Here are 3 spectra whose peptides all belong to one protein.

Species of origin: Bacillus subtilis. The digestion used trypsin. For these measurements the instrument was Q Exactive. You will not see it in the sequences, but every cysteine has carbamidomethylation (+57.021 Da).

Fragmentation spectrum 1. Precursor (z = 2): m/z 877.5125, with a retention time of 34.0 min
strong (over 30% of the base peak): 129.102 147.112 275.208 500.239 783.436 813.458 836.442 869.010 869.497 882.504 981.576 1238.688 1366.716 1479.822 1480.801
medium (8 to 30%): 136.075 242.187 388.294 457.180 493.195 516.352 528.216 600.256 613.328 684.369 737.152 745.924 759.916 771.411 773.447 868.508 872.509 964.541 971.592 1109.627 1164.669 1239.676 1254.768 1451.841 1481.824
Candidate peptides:
1) VREDIAVVVQEQLKK | confident
Fragment ions: 129.102: y1-H2O; 147.112: y1; 242.187: internal-LK; 275.208: y2; 388.294: y3; 500.239: b4; 516.352: y4; 613.328: b5; 684.369: b6; 773.447: y6; 783.436: b7; 868.508: prec-H2O++; 869.010: prec-NH3++; 872.509: y7; 882.504: b8; 964.541: b9-NH3; 971.592: y8; 981.576: b9; 1109.627: b10; 1238.688: b11; 1254.768: y11; 1366.716: b12; 1479.822: b13; 1481.824: y13-NH3

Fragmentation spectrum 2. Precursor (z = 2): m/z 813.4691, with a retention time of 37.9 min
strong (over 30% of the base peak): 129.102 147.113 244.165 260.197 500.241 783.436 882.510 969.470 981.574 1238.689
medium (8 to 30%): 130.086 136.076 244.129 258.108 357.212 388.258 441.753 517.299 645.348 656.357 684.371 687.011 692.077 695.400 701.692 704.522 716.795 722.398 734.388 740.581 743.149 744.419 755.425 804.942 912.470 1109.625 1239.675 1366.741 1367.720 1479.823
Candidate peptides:
1) VREDIAVVVQEQLK | fairly confident
Fragment ions: 129.102: y1-H2O; 130.086: y1-NH3; 147.113: y1; 258.108: internal-QE; 260.197: y2; 388.258: y3; 441.753: b8++; 500.241: b4; 517.299: y4; 645.348: y5; 684.371: b6; 744.419: y6; 755.425: y13-NH3++; 783.436: b7; 804.942: prec-NH3++; 882.510: b8; 981.574: b9; 1109.625: b10; 1238.689: b11; 1366.741: b12; 1479.823: b13

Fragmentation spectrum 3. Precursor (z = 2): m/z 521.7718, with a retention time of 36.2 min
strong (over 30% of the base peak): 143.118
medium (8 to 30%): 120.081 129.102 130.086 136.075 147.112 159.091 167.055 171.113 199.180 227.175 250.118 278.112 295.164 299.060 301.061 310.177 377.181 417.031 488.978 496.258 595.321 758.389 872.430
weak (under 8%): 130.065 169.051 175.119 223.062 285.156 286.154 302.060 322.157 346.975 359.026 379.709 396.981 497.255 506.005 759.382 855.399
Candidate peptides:
1) GLNYVWYK | confident
Fragment ions: 129.102: y1-H2O; 130.086: y1-NH3; 136.075: imm(Y); 143.118: a2; 147.112: y1; 159.091: imm(W); 171.113: b2; 250.118: internal-NY-CO; 278.112: internal-NY; 285.156: b3; 286.154: internal-VW; 310.177: y2; 377.181: internal-NYV; 496.258: y3; 595.321: y4; 758.389: y5; 855.399: y6-NH3; 872.430: y6

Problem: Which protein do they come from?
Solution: Oligopeptide-binding protein AppA (appA, P42061).

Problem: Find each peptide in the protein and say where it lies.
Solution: VREDIAVVVQEQLK (395-408), VREDIAVVVQEQLKK (395-409), GLNYVWYK (462-469).

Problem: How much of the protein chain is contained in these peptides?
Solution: Out of 543 residues, 23; that is 4%.